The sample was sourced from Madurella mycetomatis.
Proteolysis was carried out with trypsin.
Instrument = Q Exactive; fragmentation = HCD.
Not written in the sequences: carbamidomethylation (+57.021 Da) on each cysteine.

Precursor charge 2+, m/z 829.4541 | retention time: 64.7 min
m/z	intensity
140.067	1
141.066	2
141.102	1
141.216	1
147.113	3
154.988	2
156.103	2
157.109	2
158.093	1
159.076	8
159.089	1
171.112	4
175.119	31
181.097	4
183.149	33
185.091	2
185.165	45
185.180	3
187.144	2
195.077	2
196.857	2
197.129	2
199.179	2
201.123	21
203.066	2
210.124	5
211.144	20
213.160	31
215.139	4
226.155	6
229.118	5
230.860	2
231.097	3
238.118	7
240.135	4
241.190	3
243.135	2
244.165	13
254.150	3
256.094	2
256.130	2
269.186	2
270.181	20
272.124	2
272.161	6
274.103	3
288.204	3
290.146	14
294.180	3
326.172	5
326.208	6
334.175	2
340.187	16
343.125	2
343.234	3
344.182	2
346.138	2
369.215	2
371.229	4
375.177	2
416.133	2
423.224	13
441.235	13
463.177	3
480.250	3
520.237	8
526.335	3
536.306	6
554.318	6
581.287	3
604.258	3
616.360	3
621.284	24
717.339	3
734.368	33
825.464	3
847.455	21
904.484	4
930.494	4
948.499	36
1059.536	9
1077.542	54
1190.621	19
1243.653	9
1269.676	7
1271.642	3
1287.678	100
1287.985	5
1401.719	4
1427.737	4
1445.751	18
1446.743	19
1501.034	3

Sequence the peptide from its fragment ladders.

Since the precursor at m/z 829.4541 has charge 2+, its neutral mass is 1656.894 Da.

y ladder (C-terminus first), start = water + proton (19.018):
y1 175.119: +156.101 = R
y2 290.146: +115.027 = D
y4 520.237: +230.091 = a gap (could be E + T, or M + V, in either order)
y5 621.284: +101.047 = T
y6 734.368: +113.084 = L/I
y7 847.455: +113.087 = L/I
y8 948.499: +101.044 = T
y9 1077.542: +129.043 = E
y10 1190.621: +113.079 = L/I
y11 1287.678: +97.057 = P
y13 1445.751: +158.073 = a gap (could be A + S, or G + T, in either order)
From the last y ion up to MH+: 212.15 = a gap (could be L/I + V, in either order)

b ions, from the N-terminus, starting at a proton (1.007):
b2 213.160: +212.153 = a gap (could be L/I + V, in either order)
b3 270.181: +57.021 = G
b4 371.229: +101.048 = T

Sequence with mass gaps: [212.153 Da]GTPLETLLT[230.091 Da]DR. L is written for L/I.

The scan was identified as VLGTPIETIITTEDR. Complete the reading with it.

212.153 = VL (calculated 212.152)
230.091 = TE (calculated 230.090)
The whole peptide comes to 1656.893 Da, against 1656.894 measured.

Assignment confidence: confident
Peaks accounted for: internal-GT-H2O (141.07); y1-H2O+ (157.11); y1-NH3+ (158.09); internal-GT (159.08); internal-LG (171.11); y1+ (175.12); internal-PI-CO (183.15); a2+ (185.17); internal-TI-CO (187.14); internal-TI-H2O (197.13); internal-PI (211.14); b2+ (213.16); internal-TI (215.14); internal-ET (231.10); internal-GTP-H2O (238.12); internal-IE (243.14); internal-LGT-H2O (254.15); internal-GTP (256.13); b3+ (270.18); internal-LGT (272.16); y2+ (290.15); internal-IET-H2O (326.17); internal-PIE (340.19); a4+ (343.23); internal-IET (344.18); internal-LGTP (369.22); b4+ (371.23); internal-TPIE (441.24); y4+ (520.24); internal-PIETI (554.32); y5-NH3+ (604.26); y5+ (621.28); y6-NH3+ (717.34); y6+ (734.37); y7+ (847.46); y8-H2O+ (930.49); y8+ (948.50); y9-H2O+ (1059.54); y9+ (1077.54); y10+ (1190.62); y11-H2O+ (1269.68); y11+ (1287.68); y13-H2O+ (1427.74); y13+ (1445.75); y13+ isotope (1446.74)